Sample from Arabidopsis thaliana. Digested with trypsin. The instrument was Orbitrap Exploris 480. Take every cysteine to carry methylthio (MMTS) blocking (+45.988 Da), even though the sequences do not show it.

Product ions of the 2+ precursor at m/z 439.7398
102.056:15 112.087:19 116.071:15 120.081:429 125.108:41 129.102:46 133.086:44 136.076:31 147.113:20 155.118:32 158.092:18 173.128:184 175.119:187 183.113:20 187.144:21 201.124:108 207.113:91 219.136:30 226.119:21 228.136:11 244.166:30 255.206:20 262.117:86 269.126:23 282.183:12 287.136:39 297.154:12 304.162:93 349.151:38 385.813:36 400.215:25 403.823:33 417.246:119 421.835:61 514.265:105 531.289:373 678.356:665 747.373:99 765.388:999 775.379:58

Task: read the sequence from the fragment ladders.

The precursor ion at m/z 439.7398 carries charge 2+, so its neutral mass is 877.465 Da.

y series read C-terminus first; origin at water plus a proton (19.018):
y1 175.119: +156.101 = R
y2 304.162: +129.043 = E
y3 417.246: +113.084 = L/I
y4 531.289: +114.043 = N
y5 678.356: +147.067 = F
y6 765.388: +87.032 = S
Last y -> MH+ (whole peptide): 113.08 = L/I

The assignment is LSFNIER, and calculation gives its mass as 877.466 Da. The ladders do not distinguish L from I.

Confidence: 99%
Peak assignments:
102.056,imm. E
112.087,imm. R-NH3
120.081,imm. F
158.092,y1-NH3
173.128,a2
175.119,y1
183.113,b2-H2O
201.124,b2
228.136,internal NI
262.117,internal FN
287.136,y2-NH3
304.162,y2
349.151,internal SFN
400.215,y3-NH3
417.246,y3
514.265,y4-NH3
531.289,y4
678.356,y5
747.373,y6-H2O
765.388,y6